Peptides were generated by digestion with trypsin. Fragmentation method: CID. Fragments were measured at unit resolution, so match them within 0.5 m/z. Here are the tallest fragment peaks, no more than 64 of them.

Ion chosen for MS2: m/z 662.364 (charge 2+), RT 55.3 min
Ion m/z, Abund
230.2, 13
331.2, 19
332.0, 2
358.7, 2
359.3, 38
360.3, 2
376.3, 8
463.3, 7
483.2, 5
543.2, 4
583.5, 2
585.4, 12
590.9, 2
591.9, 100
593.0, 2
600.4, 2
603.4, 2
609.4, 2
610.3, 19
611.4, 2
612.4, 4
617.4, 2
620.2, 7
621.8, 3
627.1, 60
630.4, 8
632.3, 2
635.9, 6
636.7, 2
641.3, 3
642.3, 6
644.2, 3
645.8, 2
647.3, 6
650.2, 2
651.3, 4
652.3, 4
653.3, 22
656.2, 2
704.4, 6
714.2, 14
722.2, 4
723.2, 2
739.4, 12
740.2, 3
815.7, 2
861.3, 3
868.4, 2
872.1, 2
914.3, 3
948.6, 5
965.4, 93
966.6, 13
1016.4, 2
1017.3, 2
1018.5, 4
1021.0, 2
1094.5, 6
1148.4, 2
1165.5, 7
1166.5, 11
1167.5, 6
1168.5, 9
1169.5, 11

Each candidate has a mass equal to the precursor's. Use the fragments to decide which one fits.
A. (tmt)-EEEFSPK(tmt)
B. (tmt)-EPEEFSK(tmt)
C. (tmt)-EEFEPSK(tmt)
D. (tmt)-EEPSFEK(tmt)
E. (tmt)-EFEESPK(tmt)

The peptide is (tmt)-EPEEFSK(tmt) (B).

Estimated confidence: 99%
Assignments: 331.2 a1, 359.3 b1, 360.3 b1 M+1, 376.3 y1, 463.3 y2, 483.2 y6(2+), 585.4 b3, 610.3 y3, 611.4 y3 M+1, 653.3 precursor-H2O(2+), 714.2 b4, 739.4 y4, 740.2 y4 M+1, 861.3 b5, 965.4 y6